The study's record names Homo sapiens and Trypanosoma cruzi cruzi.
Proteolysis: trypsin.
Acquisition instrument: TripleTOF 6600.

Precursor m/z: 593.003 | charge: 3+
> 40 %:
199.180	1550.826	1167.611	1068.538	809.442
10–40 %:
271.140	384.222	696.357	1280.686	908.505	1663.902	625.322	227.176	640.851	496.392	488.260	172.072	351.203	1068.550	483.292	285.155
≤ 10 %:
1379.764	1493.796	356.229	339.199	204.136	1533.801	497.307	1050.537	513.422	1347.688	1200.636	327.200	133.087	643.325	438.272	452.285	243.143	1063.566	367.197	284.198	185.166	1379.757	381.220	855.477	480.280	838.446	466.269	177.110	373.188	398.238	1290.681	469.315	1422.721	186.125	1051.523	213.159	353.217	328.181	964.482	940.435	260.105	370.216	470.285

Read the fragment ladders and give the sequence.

Precursor neutral mass is 1775.987 Da (m/z 593.003, charge state 3+).

y-ion series, C-terminus onward, starting at 19.018 (water plus a proton):
y2 204.136: +185.118 = a mass that would fit G + K
y3 351.203: +147.067 = F
y4 488.260: +137.057 = H
y5 625.322: +137.062 = H
y6 696.357: +71.035 = A
y7 809.442: +113.085 = L/I
y8 908.505: +99.063 = V
y9 1068.538: +160.033 = C(+57.02)
y10 1167.611: +99.073 = V
y11 1280.686: +113.075 = L/I
y12 1379.764: +99.078 = V
y13 1493.796: +114.032 = N
y14 1550.826: +57.030 = G
y15 1663.902: +113.076 = L/I
Delta (MH+ - last y): 113.09 = L/I

b series read N-terminus first; origin at a proton (1.007):
b2 227.176: +226.169 = possibly L/I + L/I
b3 284.198: +57.022 = G
b4 398.238: +114.040 = N
b5 497.307: +99.069 = V

Sequence with mass gaps: LLGNVLVC[+57.0215]VLAHHF[185.118]. L is written for L/I.

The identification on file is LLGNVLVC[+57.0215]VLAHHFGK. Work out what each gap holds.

185.118: GK, 185.116 by calculation
The whole peptide comes to 1775.987 Da, against 1775.987 measured.

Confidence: 99%
Labelled peaks: int(GN) (172.07), int(VL-CO) (185.17), y2-H2O (186.13), a2 (199.18), y2 (204.14), int(VL) (213.16), b2 (227.18), int(VC[+57.0215]) (260.11), int(GNV) (271.14), b3 (284.20), int(LGN) (285.16), y3 (351.20), int(LVC[+57.0215]) (373.19), b4-NH3 (381.22), int(LGNV) (384.22), b4 (398.24), a5 (469.32), b5-NH3 (480.28), y4 (488.26), b5 (497.31), y5 (625.32), y11 2+ (640.85), y6 (696.36), y7 (809.44), y8 (908.51), y9-NH3 (1051.52), y9 (1068.54), y10 (1167.61), y11 (1280.69), y12 (1379.76), y13 (1493.80), y14-NH3 (1533.80), y14 (1550.83), y15 (1663.90)